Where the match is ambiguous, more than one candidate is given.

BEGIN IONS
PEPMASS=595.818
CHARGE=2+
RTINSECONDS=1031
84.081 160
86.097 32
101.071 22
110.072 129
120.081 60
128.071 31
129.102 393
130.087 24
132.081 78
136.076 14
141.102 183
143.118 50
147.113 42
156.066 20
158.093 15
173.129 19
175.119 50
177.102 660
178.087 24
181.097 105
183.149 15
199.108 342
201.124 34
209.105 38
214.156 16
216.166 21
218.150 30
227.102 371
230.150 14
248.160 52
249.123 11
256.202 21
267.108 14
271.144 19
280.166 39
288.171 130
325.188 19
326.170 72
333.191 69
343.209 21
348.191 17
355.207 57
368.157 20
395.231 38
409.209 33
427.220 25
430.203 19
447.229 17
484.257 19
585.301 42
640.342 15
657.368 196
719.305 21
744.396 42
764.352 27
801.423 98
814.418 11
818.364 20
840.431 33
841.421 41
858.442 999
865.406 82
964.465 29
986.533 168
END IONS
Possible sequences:
* (cam)-FKGGSPLNTGR (prob. 0.85)
* something else (prob. 0.15)
Mods: carbamidomethylation on the N-terminus | Theoretical neutral mass: 1189.6204 Da | Bond coverage: 8 of 10 | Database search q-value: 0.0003 | Protein: Collagen alpha-3(VI) chain (Col6a3, E9PWQ3) | Position in protein: 1505-1515 | Taxon: Mus musculus | Precursor neutral mass: 1189.621 Da | Residues the ladder does not order: P6-L7, T9-G10
Peak assignments: {"y1": 175.119, "y6": 657.368, "y8": 801.423, "y10": 986.533, "b2": 333.191, "b4": 447.229, "b7": 744.396, "b8": 858.442, "y1-NH3": 158.093, "y6-NH3": 640.342, "b4-NH3": 430.203, "b8-H2O": 840.431, "b8-NH3": 841.421, "a1": 177.102, "PLN internal": 325.188, "K-NH3 immonium": 84.081, "L/I immonium": 86.097, "F immonium": 120.081}

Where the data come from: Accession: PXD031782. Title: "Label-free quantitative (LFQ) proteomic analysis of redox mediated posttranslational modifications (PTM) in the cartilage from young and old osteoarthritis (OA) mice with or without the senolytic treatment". Origin (species): Mus musculus. Conditions of this sample: strain: C57BL/6; material: knee joint cartilage; health: osteoarthritis (anterior cruciate ligament transection). Enzyme used for proteolysis: trypsin. Instrument for these spectra: Q Exactive HF.